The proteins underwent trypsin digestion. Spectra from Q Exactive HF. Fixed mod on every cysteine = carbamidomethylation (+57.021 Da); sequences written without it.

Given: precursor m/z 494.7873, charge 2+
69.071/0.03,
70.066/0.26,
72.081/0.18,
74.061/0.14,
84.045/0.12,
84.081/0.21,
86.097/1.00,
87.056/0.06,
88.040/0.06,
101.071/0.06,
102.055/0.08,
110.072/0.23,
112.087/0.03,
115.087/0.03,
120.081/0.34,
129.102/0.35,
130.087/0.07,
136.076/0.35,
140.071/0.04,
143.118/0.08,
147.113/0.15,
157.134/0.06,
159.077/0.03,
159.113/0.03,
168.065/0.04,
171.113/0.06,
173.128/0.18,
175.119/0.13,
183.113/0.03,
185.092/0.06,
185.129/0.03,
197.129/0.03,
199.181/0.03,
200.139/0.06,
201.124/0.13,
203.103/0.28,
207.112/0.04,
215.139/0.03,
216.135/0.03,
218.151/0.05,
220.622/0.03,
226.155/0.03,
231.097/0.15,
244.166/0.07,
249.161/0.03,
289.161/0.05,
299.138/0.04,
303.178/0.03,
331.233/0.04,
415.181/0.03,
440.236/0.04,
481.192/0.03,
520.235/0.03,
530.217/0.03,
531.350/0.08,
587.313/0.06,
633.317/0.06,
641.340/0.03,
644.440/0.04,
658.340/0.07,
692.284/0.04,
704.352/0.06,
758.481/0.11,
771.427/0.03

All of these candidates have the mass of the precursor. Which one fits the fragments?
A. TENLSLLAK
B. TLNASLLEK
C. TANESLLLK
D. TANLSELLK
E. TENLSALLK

Candidate A. The b and y ions that match come to 9 for A, 2 for B, 1 for C, 1 for D and 5 for E.

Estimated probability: 99%
Fragment matches:
74.061,a1
84.045,immonium E-H2O
84.081,immonium K-NH3
86.097,immonium L/I
87.056,immonium N
102.055,immonium E
129.102,y1-H2O
130.087,y1-NH3
147.113,y1
200.139,y2-H2O
201.124,y2-NH3
203.103,a2
218.151,y2
231.097,b2
331.233,y3
531.350,y5
644.440,y6
658.340,b6
758.481,y7
771.427,b7